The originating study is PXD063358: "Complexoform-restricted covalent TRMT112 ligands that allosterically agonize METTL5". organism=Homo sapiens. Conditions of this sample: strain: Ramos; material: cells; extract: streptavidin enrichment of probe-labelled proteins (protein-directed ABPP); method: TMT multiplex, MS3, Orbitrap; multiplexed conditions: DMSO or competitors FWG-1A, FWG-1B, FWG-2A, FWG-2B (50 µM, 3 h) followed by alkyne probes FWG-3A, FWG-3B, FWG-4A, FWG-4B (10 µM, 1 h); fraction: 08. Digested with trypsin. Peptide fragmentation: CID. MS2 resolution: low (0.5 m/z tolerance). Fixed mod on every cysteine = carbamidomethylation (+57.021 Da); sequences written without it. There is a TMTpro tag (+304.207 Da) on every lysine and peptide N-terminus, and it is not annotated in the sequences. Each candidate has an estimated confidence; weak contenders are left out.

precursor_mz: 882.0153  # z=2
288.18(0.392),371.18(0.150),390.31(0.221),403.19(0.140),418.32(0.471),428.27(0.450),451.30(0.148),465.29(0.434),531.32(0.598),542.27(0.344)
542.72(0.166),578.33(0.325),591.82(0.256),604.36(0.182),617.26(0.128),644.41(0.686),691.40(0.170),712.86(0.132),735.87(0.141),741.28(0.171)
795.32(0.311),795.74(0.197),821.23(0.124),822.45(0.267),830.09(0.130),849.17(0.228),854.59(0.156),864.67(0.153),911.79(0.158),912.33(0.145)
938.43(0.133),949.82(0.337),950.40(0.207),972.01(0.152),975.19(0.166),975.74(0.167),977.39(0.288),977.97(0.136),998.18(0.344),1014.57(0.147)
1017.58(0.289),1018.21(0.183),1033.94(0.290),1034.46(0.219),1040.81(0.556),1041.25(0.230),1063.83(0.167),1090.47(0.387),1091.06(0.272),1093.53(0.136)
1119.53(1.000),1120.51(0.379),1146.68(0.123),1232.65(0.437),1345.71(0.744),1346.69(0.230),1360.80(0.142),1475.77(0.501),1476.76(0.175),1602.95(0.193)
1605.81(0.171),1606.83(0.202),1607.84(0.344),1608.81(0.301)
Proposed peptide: ILLPLYEVDDLR (0.99)
PTMs: only the fixed ones | Chemical formula: C76[13C]7H136N16[15N]2O23 | Calculated mass: 1762.0201 Da | Precursor mass error: -2.3 ppm | Matched intensity: 39% | From protein: Single-stranded DNA cytosine deaminase (AICDA, Q9GZX7) | Taxon: Homo sapiens | Observed mass: 1762.016 Da | Stretches of unproven order: P4-L5, V8-D9, L11-R12
Peak identities:
288.18(0.392) y2,371.18(0.150) unassigned,390.31(0.221) a1,403.19(0.140) y3,418.32(0.471) b1,428.27(0.450) unassigned,451.30(0.148) unassigned,465.29(0.434) unassigned,531.32(0.598) b2,542.27(0.344) unassigned
542.72(0.166) unassigned,578.33(0.325) unassigned,591.82(0.256) unassigned,604.36(0.182) unassigned,617.26(0.128) y5,644.41(0.686) b3,691.40(0.170) unassigned,712.86(0.132) unassigned,735.87(0.141) unassigned,741.28(0.171) unassigned
795.32(0.311) unassigned,795.74(0.197) unassigned,821.23(0.124) unassigned,822.45(0.267) unassigned,830.09(0.130) unassigned,849.17(0.228) unassigned,854.59(0.156) b5,864.67(0.153) unassigned,911.79(0.158) unassigned,912.33(0.145) unassigned
938.43(0.133) unassigned,949.82(0.337) unassigned,950.40(0.207) unassigned,972.01(0.152) unassigned,975.19(0.166) unassigned,975.74(0.167) unassigned,977.39(0.288) unassigned,977.97(0.136) unassigned,998.18(0.344) unassigned,1014.57(0.147) unassigned
1017.58(0.289) b6,1018.21(0.183) unassigned,1033.94(0.290) unassigned,1034.46(0.219) unassigned,1040.81(0.556) unassigned,1041.25(0.230) unassigned,1063.83(0.167) unassigned,1090.47(0.387) unassigned,1091.06(0.272) unassigned,1093.53(0.136) unassigned
1119.53(1.000) y9,1120.51(0.379) y9 isotope,1146.68(0.123) b7,1232.65(0.437) y10,1345.71(0.744) y11,1346.69(0.230) y11 isotope,1360.80(0.142) b9,1475.77(0.501) b10,1476.76(0.175) b10 isotope,1602.95(0.193) unassigned
1605.81(0.171) unassigned,1606.83(0.202) unassigned,1607.84(0.344) unassigned,1608.81(0.301) unassigned